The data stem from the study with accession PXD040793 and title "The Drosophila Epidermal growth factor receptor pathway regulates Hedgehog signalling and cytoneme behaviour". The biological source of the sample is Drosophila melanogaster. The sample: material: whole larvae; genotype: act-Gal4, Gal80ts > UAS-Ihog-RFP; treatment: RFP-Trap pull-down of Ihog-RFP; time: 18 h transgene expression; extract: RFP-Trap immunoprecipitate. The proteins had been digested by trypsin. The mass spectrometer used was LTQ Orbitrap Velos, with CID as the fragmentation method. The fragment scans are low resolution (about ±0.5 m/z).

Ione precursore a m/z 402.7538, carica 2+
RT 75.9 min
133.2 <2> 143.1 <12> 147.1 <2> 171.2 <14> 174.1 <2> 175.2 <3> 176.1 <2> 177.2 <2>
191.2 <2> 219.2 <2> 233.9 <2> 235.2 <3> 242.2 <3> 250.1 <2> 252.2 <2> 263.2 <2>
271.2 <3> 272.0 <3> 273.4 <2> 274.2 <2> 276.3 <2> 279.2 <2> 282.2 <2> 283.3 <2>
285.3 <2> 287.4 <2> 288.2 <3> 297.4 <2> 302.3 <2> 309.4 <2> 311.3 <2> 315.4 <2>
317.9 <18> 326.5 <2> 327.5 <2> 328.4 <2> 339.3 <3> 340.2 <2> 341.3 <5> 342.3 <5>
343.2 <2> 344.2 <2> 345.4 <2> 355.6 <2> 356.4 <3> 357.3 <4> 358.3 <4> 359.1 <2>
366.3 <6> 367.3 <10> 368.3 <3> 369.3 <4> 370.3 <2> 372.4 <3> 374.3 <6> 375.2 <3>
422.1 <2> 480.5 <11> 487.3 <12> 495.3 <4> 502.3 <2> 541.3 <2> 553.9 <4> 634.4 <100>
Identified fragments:
* 374.3 = y3
* 487.3 = y4
* 634.4 = y5
* 367.3 = y6^2
* 171.2 = b2
* 242.2 = y2-H2O
* 357.3 = y3-NH3
* 143.1 = a2
* 317.9 = y5^2 or b3
Putative peptide: AVFINLK
Probability correct: 95%
Lower-ranked matches: nothing close
Mods: none | Elemental formula: C39H65N9O9 | Precursor error: +3.1 ppm | Matched intensity: 56% | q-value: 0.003 | Measured neutral mass: 803.493 Da